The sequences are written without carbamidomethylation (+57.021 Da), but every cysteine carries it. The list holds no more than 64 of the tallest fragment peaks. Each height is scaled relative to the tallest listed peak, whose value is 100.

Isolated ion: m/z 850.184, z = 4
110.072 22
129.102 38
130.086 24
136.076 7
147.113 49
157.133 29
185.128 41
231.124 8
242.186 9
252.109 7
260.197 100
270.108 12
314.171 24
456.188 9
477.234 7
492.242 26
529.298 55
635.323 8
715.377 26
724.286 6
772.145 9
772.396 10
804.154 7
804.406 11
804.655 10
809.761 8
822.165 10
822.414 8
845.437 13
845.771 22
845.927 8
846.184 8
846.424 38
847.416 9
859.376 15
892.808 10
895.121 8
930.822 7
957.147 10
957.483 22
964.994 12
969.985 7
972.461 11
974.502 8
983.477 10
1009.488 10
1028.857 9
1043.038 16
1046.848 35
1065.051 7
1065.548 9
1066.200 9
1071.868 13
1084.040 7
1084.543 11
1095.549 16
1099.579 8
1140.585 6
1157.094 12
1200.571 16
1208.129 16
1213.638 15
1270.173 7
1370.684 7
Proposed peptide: IAEYMNHLIDIGVAGFRIDASKHMWPGDIK 0.50 or IAEYMNHLIDIGVAGFRLDASKHMWPGDIK 0.50
Mass alone cannot separate the I and L versions.
Fragment ions (top candidate): 110.072 imm(H), 129.102 y1-H2O, 130.086 y1-NH3, 136.076 imm(Y), 147.113 y1, 157.133 a2, 185.128 b2, 242.186 y2-H2O, 252.109 internal NH, 260.197 y2, 270.108 internal PGD, 314.171 b3, 456.188 internal WPGD, 477.234 b4, 492.242 y8^2+, 529.298 y5, 635.323 y11^2+, 715.377 y6, 804.154 y28^4+, 804.406 y28^4+ M+1, 804.655 y28^4+ M+2, 845.927 precursor-NH3^4+, 846.184 precursor-NH3^4+ M+1, 846.424 y7, 859.376 b7, 892.808 y24^3+, 895.121 b24^3+, 930.822 y25^3+, 957.147 b25^3+, 957.483 b25^3+ M+1, 964.994 y17^2+, 972.461 b8, 974.502 y26^3+, 983.477 y8, 1028.857 y27^3+, 1043.038 y19^2+, 1046.848 b28^3+, 1065.051 b19^2+, 1065.548 b19^2+ M+1, 1071.868 y28^3+, 1084.543 b29^3+, 1095.549 y29^3+, 1099.579 y20^2+, 1157.094 y21^2+, 1200.571 b10, 1208.129 b22^2+, 1213.638 y22^2+, 1270.173 y23^2+, 1370.684 b12

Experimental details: The biological source of the sample is Homo sapiens. Recorded for this sample: material: saliva; clinical group: healthy; fraction: 3. Protein digestion was performed with trypsin. The peptide ions were fragmented by HCD.